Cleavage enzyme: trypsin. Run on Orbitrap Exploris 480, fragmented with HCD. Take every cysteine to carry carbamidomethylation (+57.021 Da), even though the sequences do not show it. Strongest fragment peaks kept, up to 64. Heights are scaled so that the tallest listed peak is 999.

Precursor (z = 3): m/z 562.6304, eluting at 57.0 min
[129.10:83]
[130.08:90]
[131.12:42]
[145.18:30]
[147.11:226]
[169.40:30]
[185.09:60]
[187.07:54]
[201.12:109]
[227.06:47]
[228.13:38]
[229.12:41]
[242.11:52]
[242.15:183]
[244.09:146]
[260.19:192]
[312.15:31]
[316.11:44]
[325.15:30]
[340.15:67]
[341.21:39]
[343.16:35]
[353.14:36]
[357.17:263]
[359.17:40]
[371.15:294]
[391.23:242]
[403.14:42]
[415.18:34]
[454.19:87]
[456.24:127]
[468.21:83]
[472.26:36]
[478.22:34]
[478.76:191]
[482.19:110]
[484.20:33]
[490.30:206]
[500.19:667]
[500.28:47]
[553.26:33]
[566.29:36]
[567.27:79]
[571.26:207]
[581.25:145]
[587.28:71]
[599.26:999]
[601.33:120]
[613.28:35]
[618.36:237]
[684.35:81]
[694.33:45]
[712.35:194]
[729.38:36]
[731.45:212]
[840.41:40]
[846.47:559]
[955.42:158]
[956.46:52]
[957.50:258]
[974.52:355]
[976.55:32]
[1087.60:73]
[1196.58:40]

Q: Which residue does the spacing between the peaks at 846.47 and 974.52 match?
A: Spacing 128.05 -> glutamine (Q), residue mass 128.06.

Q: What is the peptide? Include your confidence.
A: PSGEEVLQDIQVMLK
Match probability: 99%

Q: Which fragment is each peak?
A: y1-H2O+ 129.10 | y1-NH3+ 130.08 | y1+ 147.11 | b2+ 185.09 | GE internal 187.07 | EV-CO internal 201.12 | QV internal 228.13 | EV internal 229.12 | b3+ 242.11 | LQ internal 242.15 | QD internal 244.09 | y2+ 260.19 | GEE internal 316.11 | a4+ 343.16 | b4-H2O+ 353.14 | LQD internal 357.17 | QVM internal 359.17 | b4+ 371.15 | y3+ 391.23 | SGEE internal 403.14 | GEEV internal 415.18 | VLQD internal 456.24 | IQVM internal 472.26 | y8-H2O++ 478.76 | b5-H2O+ 482.19 | y4+ 490.30 | b5+ 500.19 | a6+ 571.26 | b6-H2O+ 581.25 | b6+ 599.26 | y5-NH3+ 601.33 | y5+ 618.36 | a7+ 684.35 | b7-H2O+ 694.33 | b7+ 712.35 | y6+ 731.45 | b8+ 840.41 | y7+ 846.47 | b9+ 955.42 | y8-NH3+ 957.50 | y8+ 974.52 | y9+ 1087.60 | b11+ 1196.58

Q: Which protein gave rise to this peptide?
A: DNA replication licensing factor MCM5 (MCM5, P33992), residues 115 to 129.

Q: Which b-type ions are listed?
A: b2, b3, b4, b5, b6, b7, b8, b9 and b11.

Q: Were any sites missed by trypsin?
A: No.

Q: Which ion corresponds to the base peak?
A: m/z 599.26 is labelled b6+, which refers to the first 6 residues (PSGEEV), charge 1+.